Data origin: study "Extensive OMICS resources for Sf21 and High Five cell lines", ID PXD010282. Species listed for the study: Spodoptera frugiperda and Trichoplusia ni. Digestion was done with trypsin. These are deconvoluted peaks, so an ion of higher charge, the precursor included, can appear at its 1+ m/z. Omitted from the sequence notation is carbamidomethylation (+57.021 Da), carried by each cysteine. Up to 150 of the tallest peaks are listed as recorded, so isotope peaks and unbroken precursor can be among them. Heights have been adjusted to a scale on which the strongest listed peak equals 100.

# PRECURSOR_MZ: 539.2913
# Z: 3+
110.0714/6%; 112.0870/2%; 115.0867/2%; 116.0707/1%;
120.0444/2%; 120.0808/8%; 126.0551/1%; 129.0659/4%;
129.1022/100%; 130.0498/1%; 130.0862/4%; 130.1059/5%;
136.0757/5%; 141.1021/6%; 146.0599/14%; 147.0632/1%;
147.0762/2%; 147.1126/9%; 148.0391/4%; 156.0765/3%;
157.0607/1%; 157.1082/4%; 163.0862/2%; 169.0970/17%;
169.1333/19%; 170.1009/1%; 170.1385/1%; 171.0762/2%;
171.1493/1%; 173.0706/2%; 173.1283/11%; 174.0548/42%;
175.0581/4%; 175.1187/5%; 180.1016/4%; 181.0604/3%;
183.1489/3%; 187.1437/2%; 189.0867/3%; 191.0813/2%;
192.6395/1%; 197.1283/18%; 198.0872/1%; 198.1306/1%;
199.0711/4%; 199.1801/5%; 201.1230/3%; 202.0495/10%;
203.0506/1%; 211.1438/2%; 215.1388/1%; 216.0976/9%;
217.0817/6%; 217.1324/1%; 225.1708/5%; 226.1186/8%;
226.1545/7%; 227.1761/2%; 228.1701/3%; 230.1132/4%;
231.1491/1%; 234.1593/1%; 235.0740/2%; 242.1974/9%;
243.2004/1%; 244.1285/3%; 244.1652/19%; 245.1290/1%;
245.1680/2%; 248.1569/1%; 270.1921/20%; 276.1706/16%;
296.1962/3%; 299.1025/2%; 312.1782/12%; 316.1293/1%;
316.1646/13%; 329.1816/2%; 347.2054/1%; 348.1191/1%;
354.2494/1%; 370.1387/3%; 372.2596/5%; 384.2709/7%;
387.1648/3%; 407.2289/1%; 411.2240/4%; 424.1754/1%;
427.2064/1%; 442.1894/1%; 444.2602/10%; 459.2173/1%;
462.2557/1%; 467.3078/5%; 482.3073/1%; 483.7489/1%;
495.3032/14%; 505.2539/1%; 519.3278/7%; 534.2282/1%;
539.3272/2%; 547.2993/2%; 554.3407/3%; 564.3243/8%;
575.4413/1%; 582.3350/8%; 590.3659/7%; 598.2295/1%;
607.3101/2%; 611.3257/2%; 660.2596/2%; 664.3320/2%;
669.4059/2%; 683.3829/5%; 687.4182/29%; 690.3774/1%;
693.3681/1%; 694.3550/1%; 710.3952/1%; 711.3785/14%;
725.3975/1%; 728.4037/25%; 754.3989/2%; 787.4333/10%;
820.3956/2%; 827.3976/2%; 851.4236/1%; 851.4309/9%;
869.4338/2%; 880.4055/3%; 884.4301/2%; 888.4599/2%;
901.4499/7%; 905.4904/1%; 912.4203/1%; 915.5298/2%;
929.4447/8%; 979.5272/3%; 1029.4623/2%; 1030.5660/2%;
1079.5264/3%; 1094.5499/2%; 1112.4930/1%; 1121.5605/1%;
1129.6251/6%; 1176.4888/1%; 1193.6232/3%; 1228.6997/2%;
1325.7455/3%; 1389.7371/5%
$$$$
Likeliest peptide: RIPQSEW(diox)PAFKPK
Estimated confidence: 90%
Competing matches: none found
Calculated monoisotopic mass: 1614.8518 Da | Matched intensity: 45% | Bonds covered: 10 of 12 | Measured neutral mass: 1614.852 Da | Order taken from the database: R1-I2, P3-Q4
Explained peaks:
| m/z | ion |
|---|---|
| 112.0870 | imm R-17 |
| 120.0808 | imm F |
| 129.1022 | y1-18 |
| 130.0862 | y1-17 |
| 130.1059 | y1-18 13C |
| 147.1126 | y1 |
| 175.1187 | b3-18^2 |
| 226.1545 | y2-18 |
| 242.1974 | a2 |
| 243.2004 | a2 13C |
| 244.1652 | y2 |
| 245.1680 | y2 13C |
| 248.1569 | b4^2 |
| 270.1921 | b2 |
| 316.1646 | internal-PAF |
| 347.2054 | internal-AFK |
| 354.2494 | y3-18 |
| 372.2596 | y3 |
| 387.1648 | internal-W(diox)PA |
| 442.1894 | internal-PQSE |
| 444.2602 | internal-PAFK |
| 467.3078 | a4 |
| 495.3032 | b4 |
| 519.3278 | y4 |
| 554.3407 | a5 |
| 564.3243 | b5-18 |
| 582.3350 | b5 |
| 590.3659 | y5 |
| 660.2596 | internal-PQSEW(diox) |
| 683.3829 | a6 |
| 687.4182 | y6 |
| 693.3681 | b6-18 |
| 694.3550 | b6-17 |
| 711.3785 | b6 |
| 888.4599 | y7-17 |
| 901.4499 | a7 |
| 905.4904 | y7 |
| 912.4203 | b7-17 |
| 929.4447 | b7 |
| 1079.5264 | b9-18 |
| 1121.5605 | y9 |